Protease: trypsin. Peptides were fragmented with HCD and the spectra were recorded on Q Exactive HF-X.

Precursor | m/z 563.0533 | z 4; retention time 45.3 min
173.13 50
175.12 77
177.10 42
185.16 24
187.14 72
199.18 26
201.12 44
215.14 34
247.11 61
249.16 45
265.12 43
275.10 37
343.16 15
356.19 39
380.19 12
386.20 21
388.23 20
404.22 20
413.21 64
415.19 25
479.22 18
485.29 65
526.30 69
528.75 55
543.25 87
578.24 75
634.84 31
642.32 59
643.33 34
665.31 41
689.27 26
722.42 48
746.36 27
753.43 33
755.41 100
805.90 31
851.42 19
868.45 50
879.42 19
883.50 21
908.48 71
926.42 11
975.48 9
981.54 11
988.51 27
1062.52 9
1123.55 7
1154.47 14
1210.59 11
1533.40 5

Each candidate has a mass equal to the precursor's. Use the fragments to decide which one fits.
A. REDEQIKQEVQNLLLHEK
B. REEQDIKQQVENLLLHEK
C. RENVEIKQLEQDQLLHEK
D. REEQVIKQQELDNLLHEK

It is D, REEQVIKQQELDNLLHEK.

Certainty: 99%
Peaks accounted for:
413.21 → y3
526.30 → y4
753.43 → y6
868.45 → y7
981.54 → y8
415.19 → b3
543.25 → b4
642.32 → b5
755.41 → b6
883.50 → b7
634.84 → b10²⁺
805.90 → b13²⁺
851.42 → y7-NH3
343.16 → internal-LDN
380.19 → internal-LHE